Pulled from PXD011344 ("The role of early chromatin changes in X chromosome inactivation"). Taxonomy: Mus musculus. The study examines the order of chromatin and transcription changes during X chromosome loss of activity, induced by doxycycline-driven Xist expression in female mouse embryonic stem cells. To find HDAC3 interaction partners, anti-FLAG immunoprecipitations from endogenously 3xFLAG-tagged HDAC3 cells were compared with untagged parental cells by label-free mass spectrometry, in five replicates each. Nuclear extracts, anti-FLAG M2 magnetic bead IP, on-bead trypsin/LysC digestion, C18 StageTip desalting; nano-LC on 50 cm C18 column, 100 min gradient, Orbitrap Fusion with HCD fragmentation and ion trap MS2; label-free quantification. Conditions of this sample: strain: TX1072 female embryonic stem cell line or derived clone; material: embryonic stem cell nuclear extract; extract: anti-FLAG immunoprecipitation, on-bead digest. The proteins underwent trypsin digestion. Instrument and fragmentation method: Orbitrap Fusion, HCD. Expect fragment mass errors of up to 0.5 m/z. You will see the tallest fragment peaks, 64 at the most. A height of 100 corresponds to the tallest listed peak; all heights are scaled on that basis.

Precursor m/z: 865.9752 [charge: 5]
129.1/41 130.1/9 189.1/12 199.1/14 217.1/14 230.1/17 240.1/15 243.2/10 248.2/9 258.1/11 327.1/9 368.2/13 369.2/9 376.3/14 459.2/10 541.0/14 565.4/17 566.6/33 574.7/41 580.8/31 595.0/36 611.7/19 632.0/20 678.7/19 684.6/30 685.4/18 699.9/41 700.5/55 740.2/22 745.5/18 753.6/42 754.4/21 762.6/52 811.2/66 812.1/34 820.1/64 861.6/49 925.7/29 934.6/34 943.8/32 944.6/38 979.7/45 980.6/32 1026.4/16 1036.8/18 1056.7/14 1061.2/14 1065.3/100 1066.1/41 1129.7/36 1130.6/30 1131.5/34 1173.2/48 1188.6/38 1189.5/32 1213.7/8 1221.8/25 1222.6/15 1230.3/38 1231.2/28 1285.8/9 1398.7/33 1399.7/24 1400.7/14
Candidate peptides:
  (pyro)-QEKPVNGEDKGDSGVDTQNSEGNADEEDPLGPNCYYDKTK	99%
Modifications: cyclisation to pyroglutamate on the N-terminus; Backbone bonds with an ion: 14 of 39; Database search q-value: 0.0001; Residues the ladder does not order: Q1-V5, N6-V15, T17-Q18, A24-D28, P29-L30, P32-D37, T39-K40
Ions assigned: 1065.3: y19 2+; 820.1: b16 2+; 762.6: b15 2+; 1173.2: y21 2+; 979.7: y17 2+; 753.6: y20 3+; 129.1: y1-H2O; 699.9: y12 2+; 1230.3: y22 2+; 1188.6: y10; 595.0: y10 2+; 1129.7: y20 2+; 934.6: b18 2+; 1131.5: y9; 1398.7: y12; 566.6: y9 2+; 1189.5: y10 isotope; 684.6: b13 2+ or b20-H2O 3+; 1399.7: y12 isotope; 1036.8: y18 2+; 230.1: y2-H2O; 565.4: b5; 376.3: y3; 248.2: y2